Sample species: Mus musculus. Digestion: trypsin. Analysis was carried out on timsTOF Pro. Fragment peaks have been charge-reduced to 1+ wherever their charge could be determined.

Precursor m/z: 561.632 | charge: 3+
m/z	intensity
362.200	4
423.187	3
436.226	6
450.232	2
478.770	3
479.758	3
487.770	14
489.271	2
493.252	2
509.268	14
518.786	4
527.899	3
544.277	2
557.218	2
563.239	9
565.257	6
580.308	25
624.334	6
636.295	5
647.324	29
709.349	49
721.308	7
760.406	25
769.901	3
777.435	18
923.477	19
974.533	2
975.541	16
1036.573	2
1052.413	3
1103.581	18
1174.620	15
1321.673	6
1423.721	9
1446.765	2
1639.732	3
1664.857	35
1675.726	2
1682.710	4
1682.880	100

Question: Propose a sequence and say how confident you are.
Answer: VHAQGPGLK[hydroxyisobutyryl]EAFTNK (prob. 0.90)

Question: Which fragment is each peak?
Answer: 362.200 y3; 436.226 b4; 478.770 b9-18(2+); 487.770 b9(2+); 493.252 b5; 509.268 y4; 518.786 y8(2+); 580.308 y5; 624.334 y11(2+); 647.324 b7; 709.349 y6; 760.406 b8; 923.477 y7; 974.533 b9; 1036.573 y8; 1103.581 b10; 1174.620 b11; 1321.673 b12; 1446.765 y13; 1682.880 precursor

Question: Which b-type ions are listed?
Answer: b4, b5, b7, b8, b9, b10, b11 and b12.